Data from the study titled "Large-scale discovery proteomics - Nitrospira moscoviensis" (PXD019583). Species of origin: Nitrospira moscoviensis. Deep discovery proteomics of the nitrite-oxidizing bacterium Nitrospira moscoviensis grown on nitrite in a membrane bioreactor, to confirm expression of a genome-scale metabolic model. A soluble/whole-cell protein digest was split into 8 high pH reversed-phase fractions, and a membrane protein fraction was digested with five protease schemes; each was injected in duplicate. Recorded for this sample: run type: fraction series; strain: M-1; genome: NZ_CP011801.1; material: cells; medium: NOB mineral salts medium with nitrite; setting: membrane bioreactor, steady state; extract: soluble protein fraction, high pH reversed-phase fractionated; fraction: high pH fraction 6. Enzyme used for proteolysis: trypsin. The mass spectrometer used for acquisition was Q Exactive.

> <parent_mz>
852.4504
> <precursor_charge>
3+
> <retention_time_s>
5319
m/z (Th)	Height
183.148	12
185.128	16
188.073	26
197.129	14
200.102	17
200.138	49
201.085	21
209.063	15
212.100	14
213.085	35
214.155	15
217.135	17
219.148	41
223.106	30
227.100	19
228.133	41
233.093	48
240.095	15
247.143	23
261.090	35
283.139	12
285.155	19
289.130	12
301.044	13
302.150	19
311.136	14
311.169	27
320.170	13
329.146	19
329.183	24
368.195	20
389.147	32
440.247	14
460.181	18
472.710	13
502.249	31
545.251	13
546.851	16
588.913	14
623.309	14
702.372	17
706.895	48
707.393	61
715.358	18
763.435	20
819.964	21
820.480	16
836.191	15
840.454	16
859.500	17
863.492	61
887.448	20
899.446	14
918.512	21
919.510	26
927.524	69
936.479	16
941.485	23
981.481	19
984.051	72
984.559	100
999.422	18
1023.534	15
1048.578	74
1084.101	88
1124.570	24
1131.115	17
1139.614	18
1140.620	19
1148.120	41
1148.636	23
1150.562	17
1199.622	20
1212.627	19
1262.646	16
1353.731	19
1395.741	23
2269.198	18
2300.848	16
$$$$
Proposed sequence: MEQAEIQSLLPHRYPFLLVDR
P(correct): 99%
Other contenders: nothing close
Formula: C116H183N31O32S
Theoretical neutral mass: 2554.3366 Da
Precursor mass error: -2.8 ppm
Explained intensity: 47%
Source protein: 3-hydroxyacyl-[acyl-carrier-protein] dehydratase FabZ (fabZ, A0A0K2GGH0)
Species: Nitrospira moscoviensis
Observed mass: 2554.329 Da
Fragment ions: a2 = 233.093 | b2 = 261.090 | internal EQA-H2O = 311.136 | internal IQS-H2O = 311.169 | internal EQA = 329.146 | internal IQS = 329.183 | b3 = 389.147 | b4 = 460.181 | y11++ = 706.895 | y11++ iso1 = 707.393 | y12++ = 763.435 | y13++ = 819.964 | y7 = 859.500 | y14++ = 863.492 | y15-H2O++ = 918.512 | y15++ = 927.524 | y16++ = 984.051 | y16++ iso1 = 984.559 | y17++ = 1048.578 | y18++ = 1084.101 | y19-NH3++ = 1139.614 | y19++ = 1148.120 | y11-NH3 = 1395.741